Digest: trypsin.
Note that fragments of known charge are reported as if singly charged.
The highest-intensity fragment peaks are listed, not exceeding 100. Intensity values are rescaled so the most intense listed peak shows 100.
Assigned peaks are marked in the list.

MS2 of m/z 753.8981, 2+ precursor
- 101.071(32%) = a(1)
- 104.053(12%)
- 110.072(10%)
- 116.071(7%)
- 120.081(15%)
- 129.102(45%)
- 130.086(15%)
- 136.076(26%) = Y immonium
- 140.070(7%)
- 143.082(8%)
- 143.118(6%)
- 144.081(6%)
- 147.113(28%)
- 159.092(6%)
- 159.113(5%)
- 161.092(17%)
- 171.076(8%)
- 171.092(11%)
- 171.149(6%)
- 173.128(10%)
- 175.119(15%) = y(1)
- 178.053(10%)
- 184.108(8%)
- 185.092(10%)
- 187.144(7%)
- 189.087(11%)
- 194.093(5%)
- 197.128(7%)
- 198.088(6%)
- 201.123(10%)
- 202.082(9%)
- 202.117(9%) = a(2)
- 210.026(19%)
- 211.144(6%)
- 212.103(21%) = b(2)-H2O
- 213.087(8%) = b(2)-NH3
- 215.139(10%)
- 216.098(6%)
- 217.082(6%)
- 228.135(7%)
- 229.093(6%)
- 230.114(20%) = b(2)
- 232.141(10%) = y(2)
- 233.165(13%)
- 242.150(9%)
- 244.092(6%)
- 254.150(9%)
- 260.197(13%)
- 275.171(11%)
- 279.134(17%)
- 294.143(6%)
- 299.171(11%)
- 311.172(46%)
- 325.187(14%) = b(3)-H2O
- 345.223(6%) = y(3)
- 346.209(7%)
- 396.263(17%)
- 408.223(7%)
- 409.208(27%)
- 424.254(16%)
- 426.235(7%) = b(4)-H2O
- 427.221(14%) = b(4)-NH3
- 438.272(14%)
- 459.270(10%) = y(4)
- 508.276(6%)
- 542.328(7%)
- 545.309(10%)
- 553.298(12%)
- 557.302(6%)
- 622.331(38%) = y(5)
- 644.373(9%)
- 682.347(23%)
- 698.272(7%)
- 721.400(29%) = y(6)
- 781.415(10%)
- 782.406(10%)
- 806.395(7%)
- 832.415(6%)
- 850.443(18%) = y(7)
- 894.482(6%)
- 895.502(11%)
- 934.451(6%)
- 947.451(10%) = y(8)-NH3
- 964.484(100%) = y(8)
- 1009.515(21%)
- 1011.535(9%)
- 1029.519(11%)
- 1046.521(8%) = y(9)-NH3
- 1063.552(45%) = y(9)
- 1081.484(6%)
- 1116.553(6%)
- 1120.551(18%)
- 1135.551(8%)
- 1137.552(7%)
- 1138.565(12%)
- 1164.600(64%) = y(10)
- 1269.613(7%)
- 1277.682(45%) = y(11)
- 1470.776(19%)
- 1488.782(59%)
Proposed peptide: QTLTVNEVYNLGR
Match probability: 0.99
PTMs: none
Chemical formula: C65H107N19O22
Theoretical neutral mass: 1505.7838 Da
Backbone bonds with an ion: 11 of 12
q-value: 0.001
Precursor neutral mass: 1505.782 Da